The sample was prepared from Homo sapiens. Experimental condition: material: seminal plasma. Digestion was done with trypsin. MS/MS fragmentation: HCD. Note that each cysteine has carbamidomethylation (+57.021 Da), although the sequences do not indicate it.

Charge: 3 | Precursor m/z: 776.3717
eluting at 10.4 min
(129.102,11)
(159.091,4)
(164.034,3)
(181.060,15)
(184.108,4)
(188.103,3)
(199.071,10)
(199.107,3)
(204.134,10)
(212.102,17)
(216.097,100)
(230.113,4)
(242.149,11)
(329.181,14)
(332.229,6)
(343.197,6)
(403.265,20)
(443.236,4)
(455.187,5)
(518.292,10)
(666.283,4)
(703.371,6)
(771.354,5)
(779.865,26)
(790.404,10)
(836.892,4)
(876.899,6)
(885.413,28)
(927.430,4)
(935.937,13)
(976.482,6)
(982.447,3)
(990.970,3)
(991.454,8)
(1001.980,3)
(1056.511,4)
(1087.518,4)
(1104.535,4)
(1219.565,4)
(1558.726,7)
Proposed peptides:
#1 SQIQTPNPNQDQWSGQN(deam)AKGK, high
Modified residues: deamidation on N17
Precursor mass error: -0.2 ppm
Matched intensity: 92%
Bonds covered: 15 of 20
Protein: Semenogelin-2 (SEMG2, Q02383)
Protein positions: 506-526
Measured neutral mass: 2326.093 Da
Residues the ladder does not order: S1-Q2, P8-Q10, G15-Q16, G20-K21
Identified fragments: 204.134 (y2); 332.229 (y3); 403.265 (y4); 518.292 (y5); 703.371 (y7); 790.404 (y8); 976.482 (y9); 1104.535 (y10); 1219.565 (y11); 1558.726 (y14); 779.865 (y14²⁺); 836.892 (y15²⁺); 885.413 (y16²⁺); 935.937 (y17²⁺); 1056.511 (y19²⁺); 216.097 (b2); 329.181 (b3); 129.102 (y1-H2O); 1087.518 (y10-NH3); 771.354 (y14-NH3²⁺); 876.899 (y16-NH3²⁺); 927.430 (y17-NH3²⁺); 991.454 (y18-NH3²⁺); 199.071 (b2-NH3); 188.103 (a2); 184.108 (int PN-CO); 199.107 (int TP); 212.102 (int PN); 230.113 (int QT); 242.149 (int QI); 343.197 (int IQT); 455.187 (int PNQD); 666.283 (int PNPNQD); 159.091 (Imm-W)